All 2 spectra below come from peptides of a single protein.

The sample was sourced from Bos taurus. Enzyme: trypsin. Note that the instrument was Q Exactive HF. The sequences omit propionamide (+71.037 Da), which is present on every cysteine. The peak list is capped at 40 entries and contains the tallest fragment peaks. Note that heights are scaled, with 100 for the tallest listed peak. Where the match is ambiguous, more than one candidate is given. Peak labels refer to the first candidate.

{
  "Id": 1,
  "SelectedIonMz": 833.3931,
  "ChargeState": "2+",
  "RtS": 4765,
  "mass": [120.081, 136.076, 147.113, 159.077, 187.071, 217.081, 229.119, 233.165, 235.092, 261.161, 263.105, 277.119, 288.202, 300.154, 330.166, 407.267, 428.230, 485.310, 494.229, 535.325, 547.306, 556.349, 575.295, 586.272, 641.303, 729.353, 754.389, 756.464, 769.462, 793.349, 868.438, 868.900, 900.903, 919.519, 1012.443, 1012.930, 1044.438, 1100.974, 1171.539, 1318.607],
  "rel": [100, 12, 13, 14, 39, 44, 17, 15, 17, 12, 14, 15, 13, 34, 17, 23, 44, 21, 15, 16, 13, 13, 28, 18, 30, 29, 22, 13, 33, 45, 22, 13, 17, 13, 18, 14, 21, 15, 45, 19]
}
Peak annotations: y2 +DT (235.092) | b5 (641.303) | b6 +L (754.389) | b7 +N (868.438) | b10 +TSD (1171.539) | b10^2+ (586.272) | b11 +F (1318.607) | y2-H2O (217.081) | y3-H2O (330.166) | immonium F (120.081)
Proposed peptide: LNEHFLNTSDFLDT (confidence 99%)

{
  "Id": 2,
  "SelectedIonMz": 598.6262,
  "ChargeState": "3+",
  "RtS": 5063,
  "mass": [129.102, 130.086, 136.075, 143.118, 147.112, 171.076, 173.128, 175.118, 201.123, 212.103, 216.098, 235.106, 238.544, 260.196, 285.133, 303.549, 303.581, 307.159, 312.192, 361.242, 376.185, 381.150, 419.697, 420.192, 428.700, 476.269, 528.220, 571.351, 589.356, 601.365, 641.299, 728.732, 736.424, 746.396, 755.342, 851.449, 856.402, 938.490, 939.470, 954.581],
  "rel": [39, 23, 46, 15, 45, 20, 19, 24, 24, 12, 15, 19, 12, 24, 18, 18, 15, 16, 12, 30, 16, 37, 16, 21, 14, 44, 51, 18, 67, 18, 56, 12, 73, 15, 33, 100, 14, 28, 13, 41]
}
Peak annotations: y1 +K (147.112) | y2 +I (260.196) | y3 +T (361.242) | y4 +D (476.269) | y5 +L (589.356) | y6 +F (736.424) | y7 +D (851.449) | y8 +S (938.490) | b3 +NEH (381.150) | b4 +F (528.220) | b5 +L (641.299) | b6 +N (755.342) | b7 +T (856.402) | b7^2+ (428.700) | y1-H2O (129.102) | y1-NH3 (130.086) | y5-H2O (571.351) | b7-H2O^2+ (419.697) | b7-NH3^2+ (420.192) | a2 (216.098) | HF internal (285.133) | DFL internal (376.185)
Proposed peptide: NEHFLNTSDFLDTIK (confidence 99%)

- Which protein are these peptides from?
  Isocitrate dehydrogenase [NADP], mitochondrial (IDH2, Q04467).

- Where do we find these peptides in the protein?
  LNEHFLNTSDFLDT (427-440), NEHFLNTSDFLDTIK (428-442).

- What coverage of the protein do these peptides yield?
  The coverage comes to 16 of 452 residues, or 4%.